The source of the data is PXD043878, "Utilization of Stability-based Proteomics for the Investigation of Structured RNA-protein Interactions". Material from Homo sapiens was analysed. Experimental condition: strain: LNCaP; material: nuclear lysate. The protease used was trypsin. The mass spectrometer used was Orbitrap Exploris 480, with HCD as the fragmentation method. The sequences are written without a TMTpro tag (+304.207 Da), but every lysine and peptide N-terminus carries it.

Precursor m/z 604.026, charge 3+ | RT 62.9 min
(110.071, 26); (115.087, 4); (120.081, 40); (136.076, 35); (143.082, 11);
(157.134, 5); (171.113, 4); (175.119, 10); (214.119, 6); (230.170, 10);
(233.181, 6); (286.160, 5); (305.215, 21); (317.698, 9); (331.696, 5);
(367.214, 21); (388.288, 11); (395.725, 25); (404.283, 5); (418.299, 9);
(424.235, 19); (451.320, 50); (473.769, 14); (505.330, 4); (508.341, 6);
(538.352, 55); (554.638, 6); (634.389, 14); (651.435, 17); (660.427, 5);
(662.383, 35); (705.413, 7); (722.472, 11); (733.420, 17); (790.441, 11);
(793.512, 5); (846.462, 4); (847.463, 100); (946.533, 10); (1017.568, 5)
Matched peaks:
451.320	y1 +K
538.352	y2 +S
651.435	y3 +I
722.472	y4 +A
793.512	y5 +A
662.383	b3 +D(-18.01)FL
733.420	b4 +A
790.441	b5 +G
847.463	b6 +G
946.533	b7 +V
1017.568	b8 +A
634.389	a3
115.087	internal AA-CO
143.082	internal AA
171.113	internal VA
214.119	internal GGV
120.081	immonium F
305.215	cleaved tag
Putative IDs:
1. D(-18.01)FLAGGVAAAISK	fairly high, 85%
Mods: dehydration on D1 | Theoretical neutral mass: 1809.0646 Da | Protein match: ADP/ATP translocase 2 (SLC25A5, P05141) | Organism: Homo sapiens | Neutral mass: 1809.056 Da | Order not shown by the fragments: D1-L3